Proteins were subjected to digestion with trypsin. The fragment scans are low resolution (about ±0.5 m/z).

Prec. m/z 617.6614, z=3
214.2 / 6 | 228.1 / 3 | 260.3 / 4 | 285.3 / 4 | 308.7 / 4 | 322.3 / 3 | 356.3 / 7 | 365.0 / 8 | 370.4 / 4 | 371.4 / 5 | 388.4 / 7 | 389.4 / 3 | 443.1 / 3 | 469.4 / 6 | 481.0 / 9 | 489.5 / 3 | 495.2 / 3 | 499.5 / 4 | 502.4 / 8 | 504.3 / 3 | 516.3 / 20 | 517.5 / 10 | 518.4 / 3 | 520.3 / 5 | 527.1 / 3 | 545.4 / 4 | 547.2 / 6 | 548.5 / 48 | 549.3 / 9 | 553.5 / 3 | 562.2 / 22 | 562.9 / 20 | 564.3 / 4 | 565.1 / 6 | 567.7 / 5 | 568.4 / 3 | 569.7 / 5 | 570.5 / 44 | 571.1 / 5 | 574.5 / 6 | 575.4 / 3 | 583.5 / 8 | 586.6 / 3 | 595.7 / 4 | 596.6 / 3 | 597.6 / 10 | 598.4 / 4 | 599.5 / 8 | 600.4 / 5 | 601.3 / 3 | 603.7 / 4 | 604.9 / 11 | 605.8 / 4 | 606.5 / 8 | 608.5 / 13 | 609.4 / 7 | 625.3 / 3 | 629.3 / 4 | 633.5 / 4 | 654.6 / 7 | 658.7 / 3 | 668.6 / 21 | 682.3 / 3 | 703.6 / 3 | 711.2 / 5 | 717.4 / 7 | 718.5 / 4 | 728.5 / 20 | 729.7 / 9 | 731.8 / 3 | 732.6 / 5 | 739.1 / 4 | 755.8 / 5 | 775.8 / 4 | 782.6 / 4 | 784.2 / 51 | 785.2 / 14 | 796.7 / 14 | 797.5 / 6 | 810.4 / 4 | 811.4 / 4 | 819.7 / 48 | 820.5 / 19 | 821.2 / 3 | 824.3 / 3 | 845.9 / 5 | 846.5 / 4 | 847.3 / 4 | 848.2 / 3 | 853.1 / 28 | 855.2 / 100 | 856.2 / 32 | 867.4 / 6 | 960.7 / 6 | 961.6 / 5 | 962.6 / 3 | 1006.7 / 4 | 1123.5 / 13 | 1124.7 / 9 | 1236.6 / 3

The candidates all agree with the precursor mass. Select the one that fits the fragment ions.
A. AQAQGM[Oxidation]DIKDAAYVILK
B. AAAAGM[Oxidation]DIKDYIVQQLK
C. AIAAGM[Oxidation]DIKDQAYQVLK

The answer is AAAAGM[Oxidation]DIKDYIVQQLK, option B.

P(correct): 99%
Explained peaks: [(214.2, "b3"), (260.3, "y2"), (285.3, "b4"), (388.4, "y3"), (481.0, "b10++"), (516.3, "y4"), (562.2, "b11++"), (570.5, "y15+++"), (668.6, "b13++"), (717.4, "b8"), (718.5, "b8 isotope"), (728.5, "y6"), (729.7, "y6 isotope"), (784.2, "y13++"), (796.7, "b15++"), (819.7, "y14++"), (853.1, "b16++"), (855.2, "y15++"), (1006.7, "y8"), (1123.5, "b11"), (1124.7, "b11 isotope"), (1236.6, "b12")]